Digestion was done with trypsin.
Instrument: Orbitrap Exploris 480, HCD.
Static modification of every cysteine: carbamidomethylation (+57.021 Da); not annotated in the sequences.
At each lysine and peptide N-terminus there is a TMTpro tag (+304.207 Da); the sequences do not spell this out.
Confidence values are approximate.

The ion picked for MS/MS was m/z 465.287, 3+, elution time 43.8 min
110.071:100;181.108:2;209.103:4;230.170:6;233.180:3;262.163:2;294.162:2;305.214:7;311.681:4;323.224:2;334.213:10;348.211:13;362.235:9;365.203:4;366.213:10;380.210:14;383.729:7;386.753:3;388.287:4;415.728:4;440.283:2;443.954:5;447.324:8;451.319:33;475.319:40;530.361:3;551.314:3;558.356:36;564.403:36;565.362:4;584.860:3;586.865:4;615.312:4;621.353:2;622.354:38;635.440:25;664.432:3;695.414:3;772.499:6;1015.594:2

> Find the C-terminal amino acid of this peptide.
Lysine, K.

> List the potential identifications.
GLM[Oxidation]HALK
Confidence: 99%

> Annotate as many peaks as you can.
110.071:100 imm. H;181.108:2 int HA-CO;209.103:4 int HA;230.170:6 ?;233.180:3 ?;262.163:2 ?;294.162:2 ?;305.214:7 tag ion;311.681:4 ?;323.224:2 ?;334.213:10 ?;348.211:13 ?;362.235:9 b1;365.203:4 ?;366.213:10 ?;380.210:14 b4 2+;383.729:7 ?;386.753:3 y4 2+;388.287:4 ?;415.728:4 b5 2+;440.283:2 ?;443.954:5 parent-CH4SO 3+;447.324:8 a2;451.319:33 y1;475.319:40 b2;530.361:3 ?;551.314:3 ?;558.356:36 b3-CH4SO;564.403:36 y2;565.362:4 ?;584.860:3 ?;586.865:4 ?;615.312:4 ?;621.353:2 ?;622.354:38 b3;635.440:25 y3;664.432:3 ?;695.414:3 b4-CH4SO;772.499:6 y4;1015.594:2 y6-NH3